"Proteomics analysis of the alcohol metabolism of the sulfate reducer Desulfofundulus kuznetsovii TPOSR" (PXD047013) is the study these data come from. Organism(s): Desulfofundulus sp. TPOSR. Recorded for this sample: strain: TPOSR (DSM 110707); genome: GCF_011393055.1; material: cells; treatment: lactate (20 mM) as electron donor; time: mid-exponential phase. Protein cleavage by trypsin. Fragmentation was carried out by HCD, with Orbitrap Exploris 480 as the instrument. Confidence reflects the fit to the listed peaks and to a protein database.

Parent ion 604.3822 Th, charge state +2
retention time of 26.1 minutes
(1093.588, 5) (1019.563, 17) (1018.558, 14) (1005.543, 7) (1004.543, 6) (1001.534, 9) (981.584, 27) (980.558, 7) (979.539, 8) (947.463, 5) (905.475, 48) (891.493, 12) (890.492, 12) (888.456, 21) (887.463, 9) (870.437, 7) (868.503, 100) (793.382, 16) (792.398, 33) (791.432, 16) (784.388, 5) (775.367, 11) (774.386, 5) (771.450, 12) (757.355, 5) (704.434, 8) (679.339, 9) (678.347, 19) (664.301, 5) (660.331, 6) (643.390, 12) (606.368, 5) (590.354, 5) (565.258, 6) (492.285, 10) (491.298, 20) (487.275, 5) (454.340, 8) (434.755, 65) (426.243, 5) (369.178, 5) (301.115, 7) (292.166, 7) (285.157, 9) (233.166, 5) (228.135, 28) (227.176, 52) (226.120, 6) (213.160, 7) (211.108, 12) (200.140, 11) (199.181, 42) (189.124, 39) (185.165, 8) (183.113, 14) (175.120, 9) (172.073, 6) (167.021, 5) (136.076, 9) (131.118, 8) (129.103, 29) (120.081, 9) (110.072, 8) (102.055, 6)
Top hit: LILPQQQVIR
Chance of being right: 99%
Competing matches: none found
PTMs: none; Molecular formula: C55H98N16O14; Calculated monoisotopic mass: 1206.7448 Da; Error: +4.1 ppm; Intensity explained: 36%; Bond coverage: 5 of 9; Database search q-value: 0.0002; Measured neutral mass: 1206.750 Da; Residues the ladder does not order: Q6-I9
Annotation:
175.12: y1
199.18: a2
227.18: b2
426.24: y7-NH3^2
434.76: y7^2
491.30: y8^2
643.39: y5
771.45: y6
868.50: y7
981.58: y8